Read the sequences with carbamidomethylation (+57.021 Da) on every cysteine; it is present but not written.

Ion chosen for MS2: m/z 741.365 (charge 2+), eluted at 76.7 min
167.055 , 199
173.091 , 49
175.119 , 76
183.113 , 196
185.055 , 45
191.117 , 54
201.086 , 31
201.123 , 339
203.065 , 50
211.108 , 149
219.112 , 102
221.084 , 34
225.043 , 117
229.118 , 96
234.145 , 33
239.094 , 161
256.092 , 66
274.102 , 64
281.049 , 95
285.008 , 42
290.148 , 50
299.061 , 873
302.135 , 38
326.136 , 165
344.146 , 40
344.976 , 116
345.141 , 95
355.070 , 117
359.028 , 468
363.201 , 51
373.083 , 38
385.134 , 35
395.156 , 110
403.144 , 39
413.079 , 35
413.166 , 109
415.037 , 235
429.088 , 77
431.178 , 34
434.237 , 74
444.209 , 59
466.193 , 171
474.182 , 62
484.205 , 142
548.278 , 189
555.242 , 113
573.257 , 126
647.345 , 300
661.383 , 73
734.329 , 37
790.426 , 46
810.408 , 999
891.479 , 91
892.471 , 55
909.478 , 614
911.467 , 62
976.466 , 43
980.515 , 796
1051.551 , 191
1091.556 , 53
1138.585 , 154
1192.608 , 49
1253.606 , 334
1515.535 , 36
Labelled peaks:
175.119	y1 +R
363.201	y3 +ST
434.237	y4 +A
548.278	y5 +N
647.345	y6 +V
810.408	y7 +Y
909.478	y8 +V
980.515	y9 +A
1051.551	y10 +A
1138.585	y11 +S
1253.606	y12 +D
229.118	b2 +EV
344.146	b3 +D
431.178	b4 +S
573.257	b6 +AA
211.108	b2-H2O
326.136	b3-H2O
413.166	b4-H2O
484.205	b5-H2O
555.242	b6-H2O
201.123	a2
185.055	internal DS-H2O
203.065	internal DS
256.092	internal DSA-H2O
274.102	internal DSA
302.135	internal VDS
345.141	internal DSAA
Putative IDs: {"EVDSAAVYVNASTR": "99%"}
PTMs: none
Calculated mass: 1480.7158 Da
Backbone bonds with an ion: 11 of 13
Species: Aquifex aeolicus
Neutral mass: 1480.715 Da

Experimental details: The biological material was derived from Aquifex aeolicus. The sample: strain: VF5; material: cells; medium: SME mineral medium with thiosulfate under H2/CO2; time: late exponential phase; extract: total protein extract (5% SDS), S-Trap digestion. enzyme=trypsin. The spectra come from Q Exactive, and fragmentation was by HCD.